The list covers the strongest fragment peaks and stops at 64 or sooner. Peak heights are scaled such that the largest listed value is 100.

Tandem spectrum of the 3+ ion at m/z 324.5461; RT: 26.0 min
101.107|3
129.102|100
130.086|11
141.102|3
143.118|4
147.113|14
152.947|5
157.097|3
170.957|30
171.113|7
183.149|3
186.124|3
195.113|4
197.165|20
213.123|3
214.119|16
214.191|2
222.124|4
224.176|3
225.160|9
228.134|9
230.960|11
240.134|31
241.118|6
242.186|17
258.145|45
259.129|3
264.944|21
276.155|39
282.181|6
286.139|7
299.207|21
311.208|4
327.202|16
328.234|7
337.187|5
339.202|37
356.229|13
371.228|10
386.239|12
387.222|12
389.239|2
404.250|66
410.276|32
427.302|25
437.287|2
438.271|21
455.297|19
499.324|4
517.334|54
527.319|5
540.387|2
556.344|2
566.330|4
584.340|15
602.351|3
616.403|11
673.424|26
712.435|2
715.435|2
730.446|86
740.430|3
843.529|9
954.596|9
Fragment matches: y1 at 147.113 | y2 at 276.155 | y3 at 404.250 | y4 at 517.334 | y5 at 616.403 | y6 at 673.424 | y7 at 730.446 | y8 at 843.529 | b2 at 242.186 | b3 at 299.207 | b4 at 356.229 | b5 at 455.297 | y1-H2O at 129.102 | y1-NH3 at 130.086 | y2-H2O at 258.145 | y2-NH3 at 259.129 | y3-H2O at 386.239 | y3-NH3 at 387.222 | y4-H2O at 499.324 | y7-H2O at 712.435 | b2-H2O at 224.176 | b2-NH3 at 225.160 | b3-NH3 at 282.181 | b3-H2O++ at 141.102 | b4-NH3 at 339.202 | b5-H2O at 437.287 | b5-NH3 at 438.271 | a1 at 101.107 | a2 at 214.191 | a4 at 328.234 | a5 at 427.302 | LG-CO internal at 143.118 | GV internal at 157.097 | LG internal at 171.113 | GGV internal at 214.119 | LGG internal at 228.134 | LGGV internal at 327.202 | IKE internal at 371.228
Rank 1: KLGGVIKEK
Match confidence: 99%
Modifications: none
Theoretical neutral mass: 970.6175 Da
Mass error: -1.1 ppm
Bonds covered: 8 of 8

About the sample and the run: Sample origin: Homo sapiens. The experiment did not involve protease digestion of the sample. Instrument for these spectra: Orbitrap Fusion Lumos.